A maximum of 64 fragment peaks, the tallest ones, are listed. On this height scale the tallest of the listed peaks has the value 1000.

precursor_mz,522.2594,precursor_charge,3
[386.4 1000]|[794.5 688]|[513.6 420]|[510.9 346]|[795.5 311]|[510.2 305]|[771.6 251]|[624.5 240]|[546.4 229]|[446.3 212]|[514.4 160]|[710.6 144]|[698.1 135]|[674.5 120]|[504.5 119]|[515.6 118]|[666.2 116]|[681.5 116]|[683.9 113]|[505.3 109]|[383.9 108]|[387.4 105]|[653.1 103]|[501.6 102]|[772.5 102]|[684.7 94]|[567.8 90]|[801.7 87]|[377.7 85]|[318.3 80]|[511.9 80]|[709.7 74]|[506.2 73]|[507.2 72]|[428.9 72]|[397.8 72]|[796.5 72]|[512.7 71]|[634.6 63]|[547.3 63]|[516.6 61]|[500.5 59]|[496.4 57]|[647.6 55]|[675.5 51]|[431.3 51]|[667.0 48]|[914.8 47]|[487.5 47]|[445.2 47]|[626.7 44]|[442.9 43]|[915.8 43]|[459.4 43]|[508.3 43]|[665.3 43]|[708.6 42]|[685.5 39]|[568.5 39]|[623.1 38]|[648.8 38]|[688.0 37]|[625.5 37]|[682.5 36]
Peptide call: GIEHEDLPQDLGNK
Assignment confidence: low
Alternative assignments: GIEHEDIPQDLGNK (low)
Measured neutral mass: 1563.756 Da
Annotated peaks under the best match:
[386.4 1000] = y7++|[794.5 688] = b7|[513.6 420] = ?|[510.9 346] = ?|[795.5 311] = b7 iso1|[510.2 305] = b9++|[771.6 251] = y7|[624.5 240] = b11++ or y11-H2O++|[546.4 229] = y5|[446.3 212] = b8++|[514.4 160] = ?|[710.6 144] = ?|[698.1 135] = y12++|[674.5 120] = y6|[504.5 119] = ?|[515.6 118] = ?|[666.2 116] = ?|[681.5 116] = b6|[683.9 113] = ?|[505.3 109] = ?|[383.9 108] = ?|[387.4 105] = ?|[653.1 103] = b12++|[501.6 102] = b9-H2O++|[772.5 102] = y7 iso1|[684.7 94] = ?|[567.8 90] = b10++|[801.7 87] = ?|[377.7 85] = ?|[318.3 80] = y3|[511.9 80] = ?|[709.7 74] = ?|[506.2 73] = ?|[507.2 72] = ?|[428.9 72] = ?|[397.8 72] = b7++|[796.5 72] = ?|[512.7 71] = ?|[634.6 63] = ?|[547.3 63] = y5 iso1|[516.6 61] = ?|[500.5 59] = y9++|[496.4 57] = ?|[647.6 55] = ?|[675.5 51] = y6 iso1|[431.3 51] = y4|[667.0 48] = ?|[914.8 47] = ?|[487.5 47] = ?|[445.2 47] = ?|[626.7 44] = ?|[442.9 43] = y8++|[915.8 43] = ?|[459.4 43] = ?|[508.3 43] = ?|[665.3 43] = ?|[708.6 42] = ?|[685.5 39] = ?|[568.5 39] = ?|[623.1 38] = ?|[648.8 38] = ?|[688.0 37] = ?|[625.5 37] = ?|[682.5 36] = b6 iso1

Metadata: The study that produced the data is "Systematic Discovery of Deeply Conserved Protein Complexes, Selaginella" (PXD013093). Sample source (organism): Selaginella moellendorffii. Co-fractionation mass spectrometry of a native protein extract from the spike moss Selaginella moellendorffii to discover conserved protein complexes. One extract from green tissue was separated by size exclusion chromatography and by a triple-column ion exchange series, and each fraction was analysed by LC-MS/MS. The sample: run type: fraction series; material: green tissue; extract: native protein extract, size exclusion chromatography; fraction: SEC fraction 12. Protein cleavage by trypsin. The data come from Orbitrap Fusion Lumos. Fragment m/z values are accurate only to about 0.5.